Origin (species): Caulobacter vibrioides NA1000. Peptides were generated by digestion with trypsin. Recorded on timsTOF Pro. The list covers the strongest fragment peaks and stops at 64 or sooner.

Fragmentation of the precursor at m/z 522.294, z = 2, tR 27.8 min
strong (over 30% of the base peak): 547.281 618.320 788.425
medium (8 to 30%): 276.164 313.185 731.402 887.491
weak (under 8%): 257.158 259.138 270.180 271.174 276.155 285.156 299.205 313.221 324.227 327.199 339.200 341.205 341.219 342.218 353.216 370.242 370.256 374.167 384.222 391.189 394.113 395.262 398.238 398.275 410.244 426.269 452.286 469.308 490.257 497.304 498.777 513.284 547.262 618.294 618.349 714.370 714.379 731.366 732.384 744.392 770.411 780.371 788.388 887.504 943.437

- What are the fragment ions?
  {"y2-NH3": 259.138, "int(VGL)": 270.180, "y2": 276.164, "b4": 313.185, "int(VGLA)": 341.219, "y3-NH3": 374.167, "y3": 391.189, "a5": 398.275, "b5": 426.269, "a6": 469.308, "y4": 490.257, "b6": 497.304, "parent-H2O^2+": 513.284, "y5": 547.281, "y6": 618.320, "y7-NH3": 714.379, "y7": 731.402, "y8-H2O": 770.411, "y8": 788.425, "y9": 887.491}

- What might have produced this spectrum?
  - GVVGLAGVDTR, probability 99%